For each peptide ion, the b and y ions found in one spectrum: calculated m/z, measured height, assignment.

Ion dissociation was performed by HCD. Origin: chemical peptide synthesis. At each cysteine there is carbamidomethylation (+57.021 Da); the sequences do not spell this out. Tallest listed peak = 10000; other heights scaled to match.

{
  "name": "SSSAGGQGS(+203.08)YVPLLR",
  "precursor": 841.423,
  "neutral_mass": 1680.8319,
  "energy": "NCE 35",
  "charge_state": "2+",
  "data": [[175.071,600,"b2"],[175.119,2100,"y1"],[262.103,500,"b3"],[288.203,500,"y2"],[333.140,300,"b4"],[390.162,200,"b5"],[401.287,300,"y3"],[447.183,200,"b6"],[498.340,10000,"y4"],[575.242,300,"b7"],[597.408,1700,"y5"],[632.263,200,"b8"],[760.472,1500,"y6"],[1050.583,100,"y7"],[1107.604,700,"y8"],[1235.663,100,"y9"],[1292.684,200,"y10"],[1349.706,300,"y11"]]
}

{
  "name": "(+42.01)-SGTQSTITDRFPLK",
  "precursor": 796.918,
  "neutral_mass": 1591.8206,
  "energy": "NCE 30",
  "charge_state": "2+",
  "data": [[147.113,5898,"y1"],[260.197,1100,"y2"],[288.119,6499,"b3"],[357.250,5498,"y3"],[416.178,3201,"b4"],[503.210,2500,"b5"],[504.318,1400,"y4"],[545.262,500,"b10++"],[545.816,800,"y9++"],[589.332,2300,"y10++"],[604.257,700,"b6"],[653.362,2200,"y11++"],[660.419,6299,"y5"],[703.886,1899,"y12++"],[723.865,700,"b13++"],[732.396,3301,"y13++"],[775.446,3601,"y6"],[876.494,10000,"y7"],[989.578,8999,"y8"],[1089.517,2200,"b10"],[1090.625,6201,"y9"],[1177.658,9800,"y10"],[1236.585,3799,"b11"],[1305.716,2300,"y11"],[1446.722,2100,"b13"]]
}

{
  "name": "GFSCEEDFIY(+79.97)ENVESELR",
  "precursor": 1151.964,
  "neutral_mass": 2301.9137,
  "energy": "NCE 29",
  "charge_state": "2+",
  "data": [[175.119,1500,"y1"],[205.097,500,"b2"],[288.203,1200,"y2"],[292.129,400,"b3"],[417.246,500,"y3"],[504.278,3000,"y4"],[581.202,500,"b5"],[633.320,3501,"y5"],[732.389,1100,"y6"],[825.272,1200,"b7"],[846.432,2900,"y7"],[972.340,1000,"b8"],[975.474,3999,"y8"],[1085.424,1100,"b9"],[1218.504,10000,"y9"],[1331.588,4800,"y10"],[1478.656,3701,"y11"],[1593.683,3501,"y12"],[1851.768,500,"y14"]]
}

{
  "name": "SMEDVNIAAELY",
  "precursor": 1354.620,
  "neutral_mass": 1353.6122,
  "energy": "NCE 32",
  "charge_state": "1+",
  "data": [[182.081,500,"y1"],[219.080,3701,"b2"],[295.165,700,"y2"],[348.122,2600,"b3"],[424.208,200,"y3"],[463.149,10000,"b4"],[562.218,5298,"b5"],[676.261,4900,"b6"],[789.345,6802,"b7"],[860.382,1899,"b8"],[931.419,1600,"b9"],[1060.462,700,"b10"]]
}